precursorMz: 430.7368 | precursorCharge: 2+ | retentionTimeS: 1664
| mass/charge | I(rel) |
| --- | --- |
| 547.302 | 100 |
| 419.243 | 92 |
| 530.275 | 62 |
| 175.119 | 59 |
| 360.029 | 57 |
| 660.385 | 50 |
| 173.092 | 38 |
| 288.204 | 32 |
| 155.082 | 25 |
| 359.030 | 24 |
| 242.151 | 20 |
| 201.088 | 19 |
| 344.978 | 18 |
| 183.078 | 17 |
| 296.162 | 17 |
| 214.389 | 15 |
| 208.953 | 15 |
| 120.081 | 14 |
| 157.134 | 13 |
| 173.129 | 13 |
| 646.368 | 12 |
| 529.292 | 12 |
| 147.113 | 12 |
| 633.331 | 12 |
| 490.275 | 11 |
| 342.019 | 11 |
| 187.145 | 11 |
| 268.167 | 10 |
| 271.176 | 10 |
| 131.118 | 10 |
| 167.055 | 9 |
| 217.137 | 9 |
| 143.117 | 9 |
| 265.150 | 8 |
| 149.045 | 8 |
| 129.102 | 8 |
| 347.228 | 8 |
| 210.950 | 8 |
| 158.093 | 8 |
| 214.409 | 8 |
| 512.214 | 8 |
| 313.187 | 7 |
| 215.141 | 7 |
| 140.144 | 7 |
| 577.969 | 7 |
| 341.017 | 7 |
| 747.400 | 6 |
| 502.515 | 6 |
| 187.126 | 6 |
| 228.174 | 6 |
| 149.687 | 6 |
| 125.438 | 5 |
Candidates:
1. EALQMLR - 0.98
Calculated mass: 859.4586 Da
Matched intensity: 56%
Bonds covered: 5 of 6
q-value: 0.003
Assigned peaks: y4 at 547.302, y3 at 419.243, y4-NH3 at 530.275, y1 at 175.119, y5 at 660.385, a2 at 173.092, y2 at 288.204, internal LQ at 242.151, b2 at 201.088, b2-H2O at 183.078, b3-H2O at 296.162, y4-H2O at 529.292, y2-NH3 at 271.176, y1-NH3 at 158.093, internal ALQ at 313.187

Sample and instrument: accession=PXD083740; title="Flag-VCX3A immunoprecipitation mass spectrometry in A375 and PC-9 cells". The sample derives from Homo sapiens. Nuclear extracts by sequential fractionation, anti-Flag immunoprecipitation with Protein A/G beads, acid elution, trypsin digestion; label-free DDA LC-MS/MS on Q Exactive HF Orbitrap. Experimental condition: material: nuclear extract; genotype: doxycycline-inducible 3xFlag-VCX3A; extract: anti-Flag immunoprecipitate. The peptides result from digestion with trypsin. Fragmentation was carried out by HCD, with Q Exactive HF as the instrument.